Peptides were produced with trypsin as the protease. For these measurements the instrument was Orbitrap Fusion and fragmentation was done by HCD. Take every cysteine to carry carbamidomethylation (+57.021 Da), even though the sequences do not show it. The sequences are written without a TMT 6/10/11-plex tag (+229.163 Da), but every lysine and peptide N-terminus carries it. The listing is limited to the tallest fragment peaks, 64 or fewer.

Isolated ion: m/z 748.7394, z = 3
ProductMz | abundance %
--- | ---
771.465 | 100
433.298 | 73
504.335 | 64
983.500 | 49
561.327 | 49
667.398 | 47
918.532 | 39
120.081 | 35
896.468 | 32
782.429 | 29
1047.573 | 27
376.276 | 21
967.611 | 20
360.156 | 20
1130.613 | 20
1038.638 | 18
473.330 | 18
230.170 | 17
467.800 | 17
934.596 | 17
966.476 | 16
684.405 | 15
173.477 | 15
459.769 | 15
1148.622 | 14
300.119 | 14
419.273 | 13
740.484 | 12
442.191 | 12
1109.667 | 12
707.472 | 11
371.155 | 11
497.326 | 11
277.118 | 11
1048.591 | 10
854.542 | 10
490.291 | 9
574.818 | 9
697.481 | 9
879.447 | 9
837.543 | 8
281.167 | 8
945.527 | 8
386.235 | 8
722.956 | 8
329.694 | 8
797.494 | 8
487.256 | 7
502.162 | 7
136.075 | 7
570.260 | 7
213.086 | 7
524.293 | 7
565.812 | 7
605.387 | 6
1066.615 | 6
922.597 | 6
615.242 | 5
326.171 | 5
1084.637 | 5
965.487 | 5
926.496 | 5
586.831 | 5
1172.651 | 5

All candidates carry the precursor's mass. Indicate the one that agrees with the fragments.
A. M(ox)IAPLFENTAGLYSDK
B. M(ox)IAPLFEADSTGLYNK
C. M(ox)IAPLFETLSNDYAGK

Answer: C (M(ox)IAPLFETLSNDYAGK).

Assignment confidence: 0.99
Fragment ions: {"120.081": "imm F", "136.075": "imm Y", "230.170": "intact tag", "277.118": "FE internal", "376.276": "y1", "433.298": "y2", "487.256": "PLFE internal", "490.291": "b2", "497.326": "b3-CH4SO", "504.335": "y3", "561.327": "b3", "667.398": "y4", "771.465": "b5", "782.429": "y5", "879.447": "y6-NH3", "896.468": "y6", "918.532": "b6", "965.487": "y7-H2O", "966.476": "y7-NH3", "983.500": "y7", "1047.573": "b7", "1130.613": "b8-H2O", "1148.622": "b8"}